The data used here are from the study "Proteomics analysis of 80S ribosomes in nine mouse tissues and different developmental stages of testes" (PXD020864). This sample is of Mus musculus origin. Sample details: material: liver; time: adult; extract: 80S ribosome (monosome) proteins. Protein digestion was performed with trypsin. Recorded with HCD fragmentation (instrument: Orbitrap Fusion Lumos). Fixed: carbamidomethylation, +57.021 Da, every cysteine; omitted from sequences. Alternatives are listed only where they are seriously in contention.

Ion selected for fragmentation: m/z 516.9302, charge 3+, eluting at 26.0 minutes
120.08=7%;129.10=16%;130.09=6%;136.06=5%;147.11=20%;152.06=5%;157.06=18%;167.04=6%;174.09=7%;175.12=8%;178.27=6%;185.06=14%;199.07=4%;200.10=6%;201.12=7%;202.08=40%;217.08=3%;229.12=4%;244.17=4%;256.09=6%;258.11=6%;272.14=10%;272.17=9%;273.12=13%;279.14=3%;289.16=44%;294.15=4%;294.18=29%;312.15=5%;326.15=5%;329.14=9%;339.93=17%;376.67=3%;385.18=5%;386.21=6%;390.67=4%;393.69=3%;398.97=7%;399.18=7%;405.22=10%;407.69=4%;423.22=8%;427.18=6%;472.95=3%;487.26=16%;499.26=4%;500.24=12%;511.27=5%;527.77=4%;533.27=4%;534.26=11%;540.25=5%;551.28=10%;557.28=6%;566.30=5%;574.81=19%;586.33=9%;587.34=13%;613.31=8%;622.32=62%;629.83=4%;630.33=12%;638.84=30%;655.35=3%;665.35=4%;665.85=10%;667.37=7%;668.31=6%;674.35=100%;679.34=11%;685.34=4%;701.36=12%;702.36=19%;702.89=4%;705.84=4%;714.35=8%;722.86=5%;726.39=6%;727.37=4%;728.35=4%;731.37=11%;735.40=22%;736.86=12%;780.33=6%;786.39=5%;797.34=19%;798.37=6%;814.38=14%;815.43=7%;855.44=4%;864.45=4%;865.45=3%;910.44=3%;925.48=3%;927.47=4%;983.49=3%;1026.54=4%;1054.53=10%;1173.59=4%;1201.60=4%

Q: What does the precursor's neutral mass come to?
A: The calculation (m/z − 1.00728) × 3 returns 1547.769 Da.

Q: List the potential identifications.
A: SNAQRQEIAQEFK
Estimated confidence: confident, 99%

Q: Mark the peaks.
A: 120.08 -> Imm-F, 129.10 -> y1-H2O, 130.09 -> y1-NH3, 147.11 -> y1, 174.09 -> a2, 185.06 -> b2-NH3, 200.10 -> int(AQ), 202.08 -> b2, 256.09 -> b3-NH3, 258.11 -> int(QE), 273.12 -> b3, 279.14 -> b5++, 294.18 -> y2, 329.14 -> int(AQE), 399.18 -> b7-NH3++, 405.22 -> y3-H2O, 407.69 -> b7++, 423.22 -> y3, 533.27 -> y4-H2O, 534.26 -> y4-NH3, 540.25 -> b5-NH3, 551.28 -> y4, 557.28 -> b5, 566.30 -> y9-NH3++, 574.81 -> y9++, 622.32 -> y5, 629.83 -> y10-H2O++, 630.33 -> y10-NH3++, 638.84 -> y10++, 665.35 -> y11-H2O++, 665.85 -> y11-NH3++, 668.31 -> b6-NH3, 674.35 -> y11++, 685.34 -> b6, 722.86 -> y12-NH3++, 731.37 -> y12++, 735.40 -> y6, 814.38 -> b7, 864.45 -> y7, 910.44 -> b8-NH3, 927.47 -> b8
Likely interfering peptide: ESLDVTNPR (2+, m/z 515.76): 175.12 -> y1, 217.08 -> b2, 272.17 -> y2, 386.21 -> y3, 487.26 -> y4, 586.33 -> y5, 701.36 -> y6